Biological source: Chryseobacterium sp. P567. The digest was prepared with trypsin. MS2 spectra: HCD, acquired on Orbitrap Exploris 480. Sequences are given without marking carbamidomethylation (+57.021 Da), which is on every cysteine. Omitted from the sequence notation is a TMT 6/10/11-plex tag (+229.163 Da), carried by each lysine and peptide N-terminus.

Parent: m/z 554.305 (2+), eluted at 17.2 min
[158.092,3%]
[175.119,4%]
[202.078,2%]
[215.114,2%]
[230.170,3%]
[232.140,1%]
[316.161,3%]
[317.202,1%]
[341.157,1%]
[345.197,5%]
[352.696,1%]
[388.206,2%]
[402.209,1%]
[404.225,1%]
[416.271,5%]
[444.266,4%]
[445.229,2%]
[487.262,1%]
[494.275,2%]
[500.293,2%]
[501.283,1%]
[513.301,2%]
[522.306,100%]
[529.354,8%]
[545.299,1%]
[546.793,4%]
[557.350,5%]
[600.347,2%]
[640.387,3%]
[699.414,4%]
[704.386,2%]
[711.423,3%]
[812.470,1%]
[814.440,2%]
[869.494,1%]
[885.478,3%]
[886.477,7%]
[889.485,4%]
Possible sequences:
* DVIM(ox)ATGR (99%)
Share of listed intensity explained: 82% | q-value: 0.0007 | Residues whose order the peaks leave open: A5-T6
Peak assignments:
- y1, 175.119
- y2, 232.140
- y4, 404.225
- b1, 345.197
- b2, 444.266
- b3, 557.350
- b4, 704.386
- y1-NH3, 158.092
- y2-NH3, 215.114
- y3-NH3, 316.161
- y5-CH4SO, 487.262
- y6-CH4SO, 600.347
- y7-CH4SO, 699.414
- b4-CH4SO, 640.387
- b5-CH4SO, 711.423
- b6-CH4SO, 812.470
- b7-CH4SO, 869.494
- a1, 317.202
- a2, 416.271
- a3, 529.354
- prec-CH4SO 2+, 522.306
- prec-H2O 2+, 545.299
- cleaved tag, 230.170